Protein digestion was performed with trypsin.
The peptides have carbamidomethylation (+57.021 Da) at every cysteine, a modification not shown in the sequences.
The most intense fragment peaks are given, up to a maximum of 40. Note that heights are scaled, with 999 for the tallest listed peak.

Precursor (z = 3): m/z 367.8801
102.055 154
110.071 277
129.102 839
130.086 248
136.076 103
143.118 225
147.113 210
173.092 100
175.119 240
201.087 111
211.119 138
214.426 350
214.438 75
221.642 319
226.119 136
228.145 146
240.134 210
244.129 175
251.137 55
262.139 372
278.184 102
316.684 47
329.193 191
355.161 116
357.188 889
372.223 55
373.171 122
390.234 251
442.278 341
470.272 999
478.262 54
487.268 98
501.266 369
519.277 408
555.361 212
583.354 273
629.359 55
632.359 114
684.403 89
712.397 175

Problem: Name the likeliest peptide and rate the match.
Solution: ARELLEKDK
Est. probability: 0.99

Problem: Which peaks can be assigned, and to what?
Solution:
  102.055 immonium E
  129.102 y1-H2O
  130.086 y1-NH3
  147.113 y1
  211.119 b2-NH3
  228.145 b2
  244.129 y2-H2O
  251.137 y4-H2O++
  262.139 y2
  316.684 y5++
  329.193 a3
  355.161 EKD-H2O internal
  357.188 b3
  372.223 y3-H2O
  373.171 EKD internal
  390.234 y3
  442.278 a4
  470.272 b4
  478.262 b8++
  501.266 y4-H2O
  519.277 y4
  555.361 a5
  583.354 b5
  632.359 y5
  684.403 a6
  712.397 b6

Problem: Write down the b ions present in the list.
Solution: b2, b3, b4, b5, b6 and b8.